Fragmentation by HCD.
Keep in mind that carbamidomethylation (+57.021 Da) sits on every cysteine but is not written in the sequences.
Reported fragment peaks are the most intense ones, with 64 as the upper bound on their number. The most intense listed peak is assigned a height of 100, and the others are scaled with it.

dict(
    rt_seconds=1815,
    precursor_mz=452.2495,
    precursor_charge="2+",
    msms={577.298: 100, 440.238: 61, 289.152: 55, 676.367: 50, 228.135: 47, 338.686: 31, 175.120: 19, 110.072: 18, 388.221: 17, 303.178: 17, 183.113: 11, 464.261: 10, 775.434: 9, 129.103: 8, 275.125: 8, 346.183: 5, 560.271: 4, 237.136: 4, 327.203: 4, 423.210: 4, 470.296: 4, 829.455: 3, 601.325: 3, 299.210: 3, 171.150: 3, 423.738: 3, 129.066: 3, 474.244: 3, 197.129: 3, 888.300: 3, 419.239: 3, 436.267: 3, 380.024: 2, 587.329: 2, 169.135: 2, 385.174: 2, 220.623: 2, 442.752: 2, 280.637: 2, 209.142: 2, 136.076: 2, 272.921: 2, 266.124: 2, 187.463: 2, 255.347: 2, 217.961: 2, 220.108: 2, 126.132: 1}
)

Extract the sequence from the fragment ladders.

Converting the precursor at m/z 452.2495 (2+) to neutral mass gives 902.484 Da.

In the y series, reading runs from the C-terminus and begins at water plus a proton (19.018):
y1 175.120: +156.102 = R
y2 303.178: +128.058 = Q
y3 440.238: +137.060 = H
y4 577.298: +137.060 = H
y5 676.367: +99.069 = V
y6 775.434: +99.067 = V
Beyond the last y ion, up to the whole peptide (MH+): 128.06 = maybe Q, or A + G; order not shown

Start at 1.007 (a proton) and follow the b series from the N-terminus:
b? 129.066: +128.059 = maybe Q, or A + G; order not shown
b? 228.135: +99.069 = V
b? 327.203: +99.068 = V
b? 464.261: +137.058 = H
b? 601.325: +137.064 = H
Last b ion to whole peptide (MH+, less water): 284.16 = maybe Q + R; order not shown

Reading, N- to C-terminus: (128.059 Da)VVHHQR (unresolved stretches are given as masses).

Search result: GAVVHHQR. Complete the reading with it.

The gap of 128.059 is GA, calculated 128.059.
The whole peptide comes to 902.483 Da, against 902.484 measured.

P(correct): 99%
Peak labels:
m/z 577.30: y4
m/z 440.24: y3
m/z 289.15: y4 2+
m/z 676.37: y5
m/z 228.14: b3
m/z 338.69: y5 2+
m/z 175.12: y1
m/z 110.07: Imm-H
m/z 388.22: y6 2+
m/z 303.18: y2
m/z 464.26: b5
m/z 775.43: y6
m/z 275.13: int HH
m/z 560.27: y4-NH3
m/z 237.14: int VH
m/z 327.20: b4
m/z 423.21: y3-NH3
m/z 601.33: b6
m/z 299.21: a4
m/z 423.74: y7 2+
m/z 129.07: b2
m/z 436.27: a5
m/z 280.64: y4-NH3 2+
m/z 209.14: int VH-CO
m/z 266.12: int HQ